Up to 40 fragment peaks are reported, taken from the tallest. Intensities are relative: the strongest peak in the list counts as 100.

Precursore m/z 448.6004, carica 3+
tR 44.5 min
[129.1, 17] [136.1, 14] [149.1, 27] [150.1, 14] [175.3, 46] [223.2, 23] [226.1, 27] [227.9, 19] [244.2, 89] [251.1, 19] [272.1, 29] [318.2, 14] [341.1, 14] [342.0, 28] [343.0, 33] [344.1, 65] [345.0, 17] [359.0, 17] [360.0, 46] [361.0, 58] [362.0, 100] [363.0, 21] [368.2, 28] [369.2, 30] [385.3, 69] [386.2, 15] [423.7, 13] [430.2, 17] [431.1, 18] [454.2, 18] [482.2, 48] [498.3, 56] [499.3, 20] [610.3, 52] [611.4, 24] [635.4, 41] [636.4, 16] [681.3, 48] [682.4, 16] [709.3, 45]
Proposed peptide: RDPLQVHLPLR
Confidence in the match: high
PTMs: none; Intensity explained: 50%; Protein match: Calcium uniporter protein, mitochondrial (MCU, Q8NE86); Species: Homo sapiens; Observed mass: 1342.779 Da; Cleavage: one end was not made by the enzyme; Order not shown by the fragments: R1-D2, P9-L10
Assignments: [(129.1, "a1"), (175.3, "y1"), (244.2, "a2"), (272.1, "b2"), (318.2, "y5++"), (368.2, "y3-NH3 or y6++"), (369.2, "b3"), (385.3, "y3"), (386.2, "y3 13C"), (423.7, "b7++"), (482.2, "b4"), (498.3, "y4"), (499.3, "y4 13C"), (610.3, "b5"), (611.4, "b5 13C"), (635.4, "y5"), (636.4, "y5 13C"), (709.3, "b6")]

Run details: Biological source: Homo sapiens. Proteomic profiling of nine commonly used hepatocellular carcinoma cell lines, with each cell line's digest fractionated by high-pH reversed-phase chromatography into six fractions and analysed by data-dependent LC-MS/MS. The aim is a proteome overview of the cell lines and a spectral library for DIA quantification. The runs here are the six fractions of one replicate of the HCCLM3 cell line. Sample details: run type: fraction series; strain: HCCLM3; material: cultured cells; health: hepatocellular carcinoma; medium: DMEM with 10% fetal bovine serum; extract: whole-cell lysate tryptic peptides, high-pH reversed-phase fractionated; fraction: 6. Proteins were cut into peptides with trypsin. Fragment spectra were generated by HCD and measured on Q Exactive HF. Fragment tolerance: 0.5 m/z.